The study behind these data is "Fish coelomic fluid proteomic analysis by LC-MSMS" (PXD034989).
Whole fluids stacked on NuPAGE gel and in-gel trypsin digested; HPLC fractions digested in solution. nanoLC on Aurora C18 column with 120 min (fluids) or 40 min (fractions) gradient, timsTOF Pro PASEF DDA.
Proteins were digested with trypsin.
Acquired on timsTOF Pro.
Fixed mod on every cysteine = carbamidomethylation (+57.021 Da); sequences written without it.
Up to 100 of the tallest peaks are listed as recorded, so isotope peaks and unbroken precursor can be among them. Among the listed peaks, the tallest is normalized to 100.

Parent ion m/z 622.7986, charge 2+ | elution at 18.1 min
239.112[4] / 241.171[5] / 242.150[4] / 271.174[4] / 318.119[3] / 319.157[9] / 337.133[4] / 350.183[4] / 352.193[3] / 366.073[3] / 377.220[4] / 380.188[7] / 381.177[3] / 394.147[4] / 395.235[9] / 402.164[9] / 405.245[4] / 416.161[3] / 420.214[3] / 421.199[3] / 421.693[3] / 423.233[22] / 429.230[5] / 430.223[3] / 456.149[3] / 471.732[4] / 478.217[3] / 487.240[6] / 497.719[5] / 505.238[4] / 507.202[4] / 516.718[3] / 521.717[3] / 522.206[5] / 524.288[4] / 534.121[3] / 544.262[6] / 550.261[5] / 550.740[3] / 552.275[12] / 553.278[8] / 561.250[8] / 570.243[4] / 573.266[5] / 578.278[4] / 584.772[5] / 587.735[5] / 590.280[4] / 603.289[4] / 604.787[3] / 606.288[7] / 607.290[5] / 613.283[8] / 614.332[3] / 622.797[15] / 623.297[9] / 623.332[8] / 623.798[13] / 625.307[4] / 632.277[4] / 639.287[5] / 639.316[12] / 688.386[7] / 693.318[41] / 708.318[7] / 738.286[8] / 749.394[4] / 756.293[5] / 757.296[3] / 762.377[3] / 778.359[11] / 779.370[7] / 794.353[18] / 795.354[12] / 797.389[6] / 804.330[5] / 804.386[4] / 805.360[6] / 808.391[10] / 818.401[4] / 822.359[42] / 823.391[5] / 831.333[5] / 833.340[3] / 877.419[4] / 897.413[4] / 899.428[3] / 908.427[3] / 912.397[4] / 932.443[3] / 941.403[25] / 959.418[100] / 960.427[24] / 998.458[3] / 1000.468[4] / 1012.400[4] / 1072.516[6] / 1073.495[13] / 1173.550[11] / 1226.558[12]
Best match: ATIHESWTDGK, 99%
Theoretical neutral mass: 1243.5833 Da; Precursor error: -0.5 ppm; Bonds covered: 6 of 10
What each peak is: 319.157 -> y3, 606.288 -> y5, 693.318 -> y6, 822.359 -> y7, 959.418 -> y8, 1173.550 -> y10, 423.233 -> b4, 552.275 -> b5, 941.403 -> y8-H2O, 578.278 -> y10-H2O++, 908.427 -> b8-H2O, 622.797 -> p++, 553.278 -> b5 isotope, 607.290 -> y5 isotope, 623.297 -> p++ isotope, 623.798 -> p++ 2nd isotope, 960.427 -> y8 isotope